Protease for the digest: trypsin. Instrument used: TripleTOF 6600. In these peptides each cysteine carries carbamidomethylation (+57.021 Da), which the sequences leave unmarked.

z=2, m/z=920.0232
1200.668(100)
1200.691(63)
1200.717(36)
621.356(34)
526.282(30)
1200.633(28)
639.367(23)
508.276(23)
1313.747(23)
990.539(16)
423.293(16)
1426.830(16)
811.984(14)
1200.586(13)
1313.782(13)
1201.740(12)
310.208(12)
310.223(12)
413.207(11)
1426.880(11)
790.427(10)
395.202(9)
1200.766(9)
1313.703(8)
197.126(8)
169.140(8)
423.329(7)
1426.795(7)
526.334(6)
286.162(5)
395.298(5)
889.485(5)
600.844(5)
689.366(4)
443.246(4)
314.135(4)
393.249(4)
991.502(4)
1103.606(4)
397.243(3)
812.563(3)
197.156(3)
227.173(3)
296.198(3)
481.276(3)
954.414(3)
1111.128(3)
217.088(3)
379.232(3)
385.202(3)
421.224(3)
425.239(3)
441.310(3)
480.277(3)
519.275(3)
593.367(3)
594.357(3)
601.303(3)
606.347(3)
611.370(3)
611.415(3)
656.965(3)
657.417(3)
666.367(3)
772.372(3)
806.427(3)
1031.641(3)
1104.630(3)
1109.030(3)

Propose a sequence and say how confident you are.
SEPVLLPITVTAVCALR, confident, 99%

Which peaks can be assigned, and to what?
197.126 internal PV, 217.088 b(2), 227.173 internal LL, 310.208 internal PVL, 314.135 b(3), 385.202 a(4), 395.202 b(4)-H2O, 413.207 b(4), 423.293 internal PVLL, 508.276 b(5)-H2O, 519.275 y(4), 526.282 b(5), 600.844 y(11)++, 601.303 y(5)-NH3, 611.370 a(6), 621.356 b(6)-H2O, 639.367 b(6), 689.366 y(6), 790.427 y(7), 811.984 y(15)++, 889.485 y(8), 990.539 y(9), 1031.641 b(10)-H2O, 1103.606 y(10), 1200.668 y(11), 1313.747 y(12), 1426.830 y(13)

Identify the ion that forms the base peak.
The ion y(11) gives the peak at m/z 1200.668; it corresponds to the last 11 residues (PITVTAVCALR), charge 1+.

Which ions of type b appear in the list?
b2, b3, b4, b5 and b6.